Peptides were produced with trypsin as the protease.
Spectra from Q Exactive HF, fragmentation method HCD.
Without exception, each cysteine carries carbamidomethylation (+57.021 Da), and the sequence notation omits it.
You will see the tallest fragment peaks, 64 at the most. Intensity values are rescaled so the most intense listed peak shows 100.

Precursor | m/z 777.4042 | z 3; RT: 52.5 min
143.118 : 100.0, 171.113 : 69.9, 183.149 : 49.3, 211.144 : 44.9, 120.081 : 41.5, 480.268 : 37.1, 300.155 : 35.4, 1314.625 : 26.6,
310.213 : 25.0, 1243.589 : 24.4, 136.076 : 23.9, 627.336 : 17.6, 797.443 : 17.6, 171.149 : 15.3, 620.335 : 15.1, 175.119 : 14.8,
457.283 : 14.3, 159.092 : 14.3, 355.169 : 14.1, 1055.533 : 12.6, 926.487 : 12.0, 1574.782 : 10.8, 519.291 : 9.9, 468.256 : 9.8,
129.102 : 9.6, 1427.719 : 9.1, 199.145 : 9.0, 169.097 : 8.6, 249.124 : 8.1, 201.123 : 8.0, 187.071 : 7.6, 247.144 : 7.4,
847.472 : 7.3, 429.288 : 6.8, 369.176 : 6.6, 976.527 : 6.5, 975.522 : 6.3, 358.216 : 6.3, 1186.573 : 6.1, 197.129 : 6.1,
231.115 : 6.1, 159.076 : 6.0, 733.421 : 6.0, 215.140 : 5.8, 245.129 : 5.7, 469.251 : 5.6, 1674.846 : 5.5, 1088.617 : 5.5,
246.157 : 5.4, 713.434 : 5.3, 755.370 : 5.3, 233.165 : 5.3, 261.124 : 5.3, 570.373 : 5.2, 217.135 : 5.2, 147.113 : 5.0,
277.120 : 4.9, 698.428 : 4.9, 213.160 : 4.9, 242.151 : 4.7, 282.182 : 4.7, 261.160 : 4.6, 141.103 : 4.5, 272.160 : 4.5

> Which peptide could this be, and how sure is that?
GLEFPIVFLAGMEEGLFPHAR
Conf.: 0.99

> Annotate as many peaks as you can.
175.12 y1 +R
246.16 y2 +A
480.27 y4 +PH
627.34 y5 +F
797.44 y7 +GL
926.49 y8 +E
1055.53 y9 +E
1186.57 y10 +M
1243.59 y11 +G
1314.63 y12 +A
1427.72 y13 +L
1574.78 y14 +F
171.11 b2 +GL
300.16 b3 +E
143.12 a2
272.16 a3
159.08 internal EG-CO
183.15 internal PI-CO
187.07 internal EG
211.14 internal PI
213.16 internal IV
217.14 internal FP-CO
233.17 internal FL-CO
242.15 internal LAG
245.13 internal FP
247.14 internal VF
249.12 internal EF-CO
261.16 internal FL
277.12 internal EF
310.21 internal PIV
358.22 internal FPI
457.28 internal FPIV
120.08 immonium F

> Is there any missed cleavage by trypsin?
Count: 0.

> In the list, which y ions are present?
y1, y2, y4, y5, y7, y8, y9, y10, y11, y12, y13 and y14.